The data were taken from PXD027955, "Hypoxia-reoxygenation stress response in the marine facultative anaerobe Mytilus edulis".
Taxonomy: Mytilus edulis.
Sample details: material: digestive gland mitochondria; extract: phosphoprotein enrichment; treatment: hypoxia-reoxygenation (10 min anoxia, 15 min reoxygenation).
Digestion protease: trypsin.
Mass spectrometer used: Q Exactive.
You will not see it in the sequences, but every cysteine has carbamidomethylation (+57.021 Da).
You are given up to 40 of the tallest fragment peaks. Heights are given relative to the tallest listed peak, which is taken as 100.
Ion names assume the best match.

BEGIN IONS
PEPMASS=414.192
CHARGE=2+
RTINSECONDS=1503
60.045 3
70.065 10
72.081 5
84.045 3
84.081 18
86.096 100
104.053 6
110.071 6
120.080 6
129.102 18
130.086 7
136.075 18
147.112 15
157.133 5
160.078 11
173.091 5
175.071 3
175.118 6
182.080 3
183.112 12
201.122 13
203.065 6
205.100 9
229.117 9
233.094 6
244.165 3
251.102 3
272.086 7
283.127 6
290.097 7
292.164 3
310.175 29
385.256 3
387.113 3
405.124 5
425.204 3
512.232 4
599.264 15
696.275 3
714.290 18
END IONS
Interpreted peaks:
147.112  y1 +K
310.175  y2 +Y
425.204  y3 +D
512.232  y4 +S
599.264  y5 +S
714.290  y6 +D
229.117  b2 +LD
129.102  y1-18
130.086  y1-17
292.164  y2-18
696.275  y6-18
201.122  a2
175.071  internal SS
203.065  internal DS
272.086  internal DSS-18
290.097  internal DSS
405.124  internal DSSD
60.045  immonium S
84.081  immonium K-17
86.096  immonium L/I
136.075  immonium Y
Interpretation: LDSSDYK - 99%
Molecular formula: C35H54N8O15
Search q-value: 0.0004
Organism: Mytilus edulis